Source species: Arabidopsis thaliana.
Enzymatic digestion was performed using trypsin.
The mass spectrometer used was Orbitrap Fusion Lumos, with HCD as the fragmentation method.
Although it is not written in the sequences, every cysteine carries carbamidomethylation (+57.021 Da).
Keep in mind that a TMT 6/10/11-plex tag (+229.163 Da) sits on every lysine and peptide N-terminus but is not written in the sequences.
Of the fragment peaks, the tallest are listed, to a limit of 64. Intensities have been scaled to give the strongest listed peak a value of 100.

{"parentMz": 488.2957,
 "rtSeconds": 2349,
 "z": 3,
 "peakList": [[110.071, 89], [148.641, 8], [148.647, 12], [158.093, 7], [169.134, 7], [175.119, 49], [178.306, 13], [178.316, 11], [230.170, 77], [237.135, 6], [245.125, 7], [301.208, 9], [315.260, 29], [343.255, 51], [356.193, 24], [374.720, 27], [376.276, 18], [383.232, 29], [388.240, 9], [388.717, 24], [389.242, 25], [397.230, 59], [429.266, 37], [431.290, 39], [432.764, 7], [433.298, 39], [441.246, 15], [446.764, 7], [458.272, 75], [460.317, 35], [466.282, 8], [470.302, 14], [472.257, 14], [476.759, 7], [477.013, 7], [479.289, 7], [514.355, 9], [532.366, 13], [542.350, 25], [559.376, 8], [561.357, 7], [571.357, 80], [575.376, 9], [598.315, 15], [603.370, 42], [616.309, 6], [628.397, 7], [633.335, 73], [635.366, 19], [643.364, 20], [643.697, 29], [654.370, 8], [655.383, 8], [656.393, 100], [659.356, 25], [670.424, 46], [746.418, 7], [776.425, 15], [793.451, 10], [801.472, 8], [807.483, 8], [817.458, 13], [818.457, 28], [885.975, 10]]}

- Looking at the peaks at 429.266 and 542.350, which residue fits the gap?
  Gap 113.084: leucine or isoleucine (L/I), residue mass 113.084.

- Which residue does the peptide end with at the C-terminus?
  Arginine (R).

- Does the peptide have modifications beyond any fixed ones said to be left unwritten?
  None to report.

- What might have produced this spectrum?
  AQINHVLPVSR
Match confidence: high, 99%

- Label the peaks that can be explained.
  * 110.07 = imm H
* 158.09 = y1-NH3
* 175.12 = y1
* 230.17 = cleaved tag
* 237.14 = int(HV)
* 245.13 = y2-NH3
* 301.21 = b1
* 356.19 = int(QIN)
* 388.72 = b5-NH3++
* 397.23 = b5++
* 429.27 = b2
* 441.25 = y4-NH3
* 446.76 = b6++
* 458.27 = y4
* 514.36 = a3
* 542.35 = b3
* 571.36 = y5
* 628.40 = a4
* 656.39 = b4
* 670.42 = y6
* 776.43 = b5-NH3
* 793.45 = b5
* 807.48 = y7

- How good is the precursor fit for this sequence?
  With a calculated m/z of 488.2946, the error comes to +2.3 ppm.

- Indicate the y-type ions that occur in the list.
  y1, y4, y5, y6 and y7.